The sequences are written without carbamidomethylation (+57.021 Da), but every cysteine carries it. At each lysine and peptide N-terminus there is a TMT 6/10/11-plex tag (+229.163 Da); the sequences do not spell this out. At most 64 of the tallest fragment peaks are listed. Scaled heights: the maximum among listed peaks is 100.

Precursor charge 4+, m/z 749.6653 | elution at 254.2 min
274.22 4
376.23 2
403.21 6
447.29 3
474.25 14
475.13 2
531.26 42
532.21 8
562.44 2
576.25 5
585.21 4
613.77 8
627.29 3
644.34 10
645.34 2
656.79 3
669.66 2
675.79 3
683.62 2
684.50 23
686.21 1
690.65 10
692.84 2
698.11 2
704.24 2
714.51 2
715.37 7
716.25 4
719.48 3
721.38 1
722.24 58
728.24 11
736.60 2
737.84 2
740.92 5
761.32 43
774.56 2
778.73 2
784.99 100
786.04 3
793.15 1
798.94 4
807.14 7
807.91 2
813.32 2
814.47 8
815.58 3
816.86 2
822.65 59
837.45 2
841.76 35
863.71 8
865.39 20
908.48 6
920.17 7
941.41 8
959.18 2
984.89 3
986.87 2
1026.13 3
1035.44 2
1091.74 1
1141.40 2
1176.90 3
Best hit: IAGCLHMTVETAVLIETLVALGAEVR, very strong
Formula: C129[13C]4H228N33[15N]O39S2
Mass error: -4.3 ppm
Share of listed intensity explained: 33%
Backbone bonds with an ion: 11 of 25
From protein: Adenosylhomocysteinase (Ahcy, P10760)
Location: 50-75
Organism: Rattus norvegicus
Ions assigned: 274.22 y2, 403.21 y3, 474.25 y4, 531.26 y5, 644.34 y6, 715.37 y7, 814.47 y8, 722.24 b11++, 807.14 b13++, 863.71 b14++, 920.17 b15++, 1176.90 b20++, 627.29 y6-NH3, 1026.13 b17-H2O++, 475.13 y4 isotope, 532.21 y5 isotope, 645.34 y6 isotope, 716.25 y7 isotope, 815.58 y8 isotope

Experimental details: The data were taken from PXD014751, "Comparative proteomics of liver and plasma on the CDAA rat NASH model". Species sampled: Rattus norvegicus. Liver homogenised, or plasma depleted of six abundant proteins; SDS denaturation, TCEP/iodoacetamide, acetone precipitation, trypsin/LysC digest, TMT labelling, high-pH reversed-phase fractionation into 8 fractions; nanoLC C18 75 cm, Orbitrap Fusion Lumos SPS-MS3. The sample: strain: Han Wistar (RjHan:WI); time: 12 weeks on diet; diet: CDAA and CSAA animals mixed in one TMT plex. Digestion enzyme: trypsin. For these measurements the instrument was Orbitrap Fusion Lumos and fragmentation was done by CID. Expect fragment mass errors of up to 0.5 m/z.